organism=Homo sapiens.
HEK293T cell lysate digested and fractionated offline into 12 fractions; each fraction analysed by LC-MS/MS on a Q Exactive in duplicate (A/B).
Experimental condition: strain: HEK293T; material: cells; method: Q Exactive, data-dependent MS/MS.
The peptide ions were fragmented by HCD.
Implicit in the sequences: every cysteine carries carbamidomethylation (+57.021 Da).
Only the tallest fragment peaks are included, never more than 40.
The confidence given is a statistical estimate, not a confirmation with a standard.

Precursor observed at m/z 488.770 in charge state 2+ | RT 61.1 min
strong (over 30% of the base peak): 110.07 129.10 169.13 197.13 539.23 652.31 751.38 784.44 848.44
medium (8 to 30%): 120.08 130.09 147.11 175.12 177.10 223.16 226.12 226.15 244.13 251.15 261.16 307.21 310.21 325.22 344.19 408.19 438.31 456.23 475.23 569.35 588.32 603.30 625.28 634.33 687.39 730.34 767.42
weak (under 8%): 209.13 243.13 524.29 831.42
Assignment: KPVLMM(+15.99)NK (near certain)
PTMs: oxidation on M6
Chemical formula: C42H77N11O11S2
Explained intensity: 79%
Source protein: Elongation factor 2 (EEF2, P13639)
Protein's organism: Homo sapiens
Observed mass: 975.525 Da
Labelled peaks: [(129.10, "y1-H2O+"), (848.44, "y7+"), (784.44, "y7-CH4SO+"), (652.31, "y5+"), (169.13, "internal-PV-CO"), (751.38, "y6+"), (197.13, "internal-PV"), (539.23, "y4+"), (588.32, "y5-CH4SO+"), (687.39, "y6-CH4SO+"), (310.21, "internal-PVL"), (261.16, "y2+"), (408.19, "y3+"), (307.21, "b3-H2O+"), (226.15, "b2+"), (147.11, "y1+"), (475.23, "y4-CH4SO+"), (325.22, "b3+"), (344.19, "y3-CH4SO+"), (438.31, "b4+"), (569.35, "b5+"), (130.09, "y1-NH3+"), (244.13, "y2-NH3+"), (831.42, "y7-NH3+"), (209.13, "b2-NH3+")]